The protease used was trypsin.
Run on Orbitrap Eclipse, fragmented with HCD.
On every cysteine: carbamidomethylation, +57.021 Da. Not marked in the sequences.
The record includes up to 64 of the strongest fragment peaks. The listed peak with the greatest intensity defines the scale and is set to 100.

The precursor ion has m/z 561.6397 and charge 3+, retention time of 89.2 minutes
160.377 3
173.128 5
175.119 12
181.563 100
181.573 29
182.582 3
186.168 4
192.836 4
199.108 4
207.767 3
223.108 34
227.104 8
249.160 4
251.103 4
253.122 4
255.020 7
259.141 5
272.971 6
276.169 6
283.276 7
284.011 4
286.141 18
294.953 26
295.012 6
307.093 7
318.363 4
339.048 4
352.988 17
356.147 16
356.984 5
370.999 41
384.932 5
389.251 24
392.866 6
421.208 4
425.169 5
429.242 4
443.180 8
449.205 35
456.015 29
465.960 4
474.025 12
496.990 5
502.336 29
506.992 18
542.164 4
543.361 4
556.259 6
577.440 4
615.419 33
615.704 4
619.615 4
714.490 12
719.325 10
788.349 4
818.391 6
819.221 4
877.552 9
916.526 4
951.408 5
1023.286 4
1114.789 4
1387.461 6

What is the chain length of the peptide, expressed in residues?
Length: 14 residues.

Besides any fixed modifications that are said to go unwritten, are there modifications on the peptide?
No reportable modification.

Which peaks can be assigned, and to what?
223.11 → a_2+
615.42 → y_5+
502.34 → y_4+
389.25 → y_3+
356.15 → int. PEE
714.49 → y_6+
175.12 → y_1+
719.33 → int. PEESLY
877.55 → y_7+
443.18 → int. PEES
276.17 → y_2+
556.26 → int. PEESL
259.14 → y_2-NH3+
951.41 → b_8-H2O+
788.35 → b_7-H2O+
251.10 → b_2+

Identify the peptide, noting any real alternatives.
1. SYPEESLYVLLITR	99%

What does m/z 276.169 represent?
The peak at m/z 276.169 comes from y_2+, that is, the last 2 residues (TR), charge 1+.

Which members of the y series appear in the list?
y1, y2, y3, y4, y5, y6 and y7.